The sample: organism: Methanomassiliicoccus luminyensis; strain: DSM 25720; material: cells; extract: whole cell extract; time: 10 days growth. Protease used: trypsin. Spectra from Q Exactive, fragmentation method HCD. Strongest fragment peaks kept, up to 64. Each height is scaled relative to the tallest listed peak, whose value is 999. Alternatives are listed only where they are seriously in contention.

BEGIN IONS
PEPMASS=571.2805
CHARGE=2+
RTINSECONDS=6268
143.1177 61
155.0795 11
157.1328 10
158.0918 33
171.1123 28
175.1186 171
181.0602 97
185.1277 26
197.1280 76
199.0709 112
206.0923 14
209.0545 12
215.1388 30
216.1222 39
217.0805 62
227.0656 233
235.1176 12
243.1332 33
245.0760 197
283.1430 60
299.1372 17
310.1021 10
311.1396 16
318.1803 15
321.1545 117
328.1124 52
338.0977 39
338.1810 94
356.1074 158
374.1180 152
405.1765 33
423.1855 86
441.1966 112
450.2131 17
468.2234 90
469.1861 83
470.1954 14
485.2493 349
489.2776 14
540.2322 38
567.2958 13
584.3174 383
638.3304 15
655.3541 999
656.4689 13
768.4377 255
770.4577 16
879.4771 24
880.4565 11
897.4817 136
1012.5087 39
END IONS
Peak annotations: 175.12 is y1, 338.18 is y2, 485.25 is y3, 584.32 is y4, 655.35 is y5, 768.44 is y6, 897.48 is y7, 1012.51 is y8, 245.08 is b2, 374.12 is b3, 158.09 is y1-NH3, 321.15 is y2-NH3, 468.22 is y3-NH3, 567.30 is y4-NH3, 638.33 is y5-NH3, 879.48 is y7-H2O, 880.46 is y7-NH3, 227.07 is b2-H2O, 356.11 is b3-H2O, 540.23 is b5-H2O, 217.08 is a2, 143.12 is internal-AV-CO, 157.13 is internal-IA-CO, 171.11 is internal-AV, 185.13 is internal-IA, 215.14 is internal-EI-CO, 243.13 is internal-EI, 283.14 is internal-FY-CO, 311.14 is internal-FY, 318.18 is internal-AVF
Sequences that fit:
1. EDEIAVFYR (0.99)
Theoretical neutral mass: 1140.5451 Da
Mass error: +1.1 ppm
Matched intensity: 81%
From protein: SPFH domain-containing protein (MMINT_13440, R9TB71)
Measured neutral mass: 1140.546 Da